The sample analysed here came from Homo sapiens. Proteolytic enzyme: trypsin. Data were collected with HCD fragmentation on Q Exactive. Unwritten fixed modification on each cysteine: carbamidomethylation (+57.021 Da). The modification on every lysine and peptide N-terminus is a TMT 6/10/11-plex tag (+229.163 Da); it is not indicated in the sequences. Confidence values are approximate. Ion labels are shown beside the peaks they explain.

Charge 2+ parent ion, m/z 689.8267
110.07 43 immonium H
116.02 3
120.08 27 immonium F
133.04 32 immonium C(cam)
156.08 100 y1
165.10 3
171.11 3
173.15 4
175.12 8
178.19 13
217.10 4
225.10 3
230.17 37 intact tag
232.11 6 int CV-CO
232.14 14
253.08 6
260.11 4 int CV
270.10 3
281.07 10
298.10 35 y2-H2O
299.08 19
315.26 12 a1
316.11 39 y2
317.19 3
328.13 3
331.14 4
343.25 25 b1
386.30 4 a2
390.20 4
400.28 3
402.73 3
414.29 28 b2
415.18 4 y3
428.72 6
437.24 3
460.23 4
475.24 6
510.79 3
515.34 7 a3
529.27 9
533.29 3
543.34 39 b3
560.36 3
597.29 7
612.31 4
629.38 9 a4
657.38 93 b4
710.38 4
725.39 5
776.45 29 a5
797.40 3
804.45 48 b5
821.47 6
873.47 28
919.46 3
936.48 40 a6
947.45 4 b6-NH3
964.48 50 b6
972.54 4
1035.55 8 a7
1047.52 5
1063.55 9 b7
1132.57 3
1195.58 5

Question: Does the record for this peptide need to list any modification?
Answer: None to report.

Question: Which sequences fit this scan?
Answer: LAENFCVCH [high]

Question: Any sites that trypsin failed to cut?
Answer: No.

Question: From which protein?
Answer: Adenylate kinase 2, mitochondrial (AK2, P54819), residues 35 to 43.